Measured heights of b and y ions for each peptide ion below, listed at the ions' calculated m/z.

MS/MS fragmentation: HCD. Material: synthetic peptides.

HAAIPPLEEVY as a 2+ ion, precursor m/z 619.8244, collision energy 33
182.081	31	y1
209.103	11	b2
245.642	39	b5 2+
280.140	26	b3
281.150	18	y2
294.169	68	b6 2+
350.711	20	b7 2+
393.224	100	b4
415.232	20	b8 2+
479.753	2	b9 2+
490.277	26	b5
587.330	6	b6
700.414	61	b7
829.457	40	b8
846.424	15	y7
958.499	68	b9
959.508	20	y8
1057.568	3	b10

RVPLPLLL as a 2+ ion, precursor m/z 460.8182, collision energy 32
132.102	11	y1
245.186	16	y2
256.177	3	b2
282.187	14	b5 2+
338.729	1	b6 2+
455.323	1	y4
466.314	59	b4
563.366	2	b5
676.450	100	b6
789.535	17	b7

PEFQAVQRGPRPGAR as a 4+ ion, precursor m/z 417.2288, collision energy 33
175.119	12	y1
227.103	11	b2
327.196	2	y6 2+
355.706	8	y7 2+
365.216	2	y10 3+
374.171	1	b3
388.895	6	y11 3+
400.230	13	y4
431.581	13	y12 3+
480.604	81	y13 3+
502.230	2	b4
523.618	100	y14 3+
547.320	1	y10 2+
573.267	1	b5
582.839	5	y11 2+
633.839	1	b11 2+
646.868	3	y12 2+

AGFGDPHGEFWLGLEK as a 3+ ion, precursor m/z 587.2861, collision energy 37
129.066	54	b2
147.113	72	y1
276.155	56	y2
389.239	21	y3
446.261	100	y4
448.183	5	b5
559.345	47	y5
608.311	93	y10 2+
656.838	65	y11 2+
742.852	11	b14 2+
745.424	30	y6
844.907	8	y15 2+
892.493	26	y7
1021.535	16	y8
1078.557	99	y9
1215.616	20	y10
1312.668	7	y11

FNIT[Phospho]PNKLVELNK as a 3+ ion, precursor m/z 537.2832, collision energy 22
147.113	2	y1
262.119	46	b2
301.679	2	y5 2+
358.221	3	y6 2+
374.240	6	y3
375.203	7	b3
448.207	6	b7 2+
479.290	2	y8 2+
503.282	23	y4
504.749	8	b8 2+
527.816	34	y9 2+
554.284	6	b9 2+
556.217	3	b4
602.351	23	y5
618.323	26	y10 2+
674.865	100	y11 2+
715.435	9	y6
731.887	68	y12 2+
895.407	7	b7
1008.491	8	b8

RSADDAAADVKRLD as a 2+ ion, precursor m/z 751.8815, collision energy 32
315.178	5	b3
403.230	7	y3
430.204	80	b4
545.231	93	b5
628.821	71	b12 2+
630.393	97	y5
685.363	64	b13 2+
745.420	5	y6
758.343	7	b8
873.370	100	b9
887.495	5	y8
958.532	71	y9
972.438	13	b10
1073.559	56	y10
1100.533	7	b11
1346.655	8	y13

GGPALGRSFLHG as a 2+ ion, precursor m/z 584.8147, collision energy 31
212.103	18	b3
213.098	93	y2
283.140	17	b4
326.182	7	y3
396.224	7	b5
422.227	2	b9 2+
443.748	3	y8 2+
473.251	1	y4
478.769	2	b10 2+
527.793	40	y10 2+
547.299	41	b11 2+
556.304	14	y11 2+
560.283	3	y5
609.347	3	b7
696.379	3	b8
716.384	2	y6
773.405	36	y7
843.447	21	b9
886.489	23	y8
956.531	100	b10
957.526	49	y9
1054.579	2	y10

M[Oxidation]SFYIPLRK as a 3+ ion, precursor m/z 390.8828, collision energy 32
147.113	4	y1
235.075	25	b2
257.179	26	y4 2+
303.214	5	y2
313.721	2	y5 2+
382.143	26	b3
416.298	16	y3
513.351	100	y4
545.206	2	b4
626.435	8	y5
789.498	4	y6

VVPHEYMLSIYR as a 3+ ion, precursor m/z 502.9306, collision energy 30
175.119	10	y1
199.144	25	b2
217.132	3	b4 2+
269.653	3	y4 2+
338.182	20	y2
451.266	18	y3
538.298	80	y4
562.298	4	b5
606.298	73	y9 2+
651.382	38	y5
654.824	100	y10 2+
704.358	4	y11 2+
725.362	14	b6
782.423	15	y6
856.402	16	b7
945.486	39	y7
969.486	1	b8
1056.518	5	b9
1074.529	56	y8
1211.588	6	y9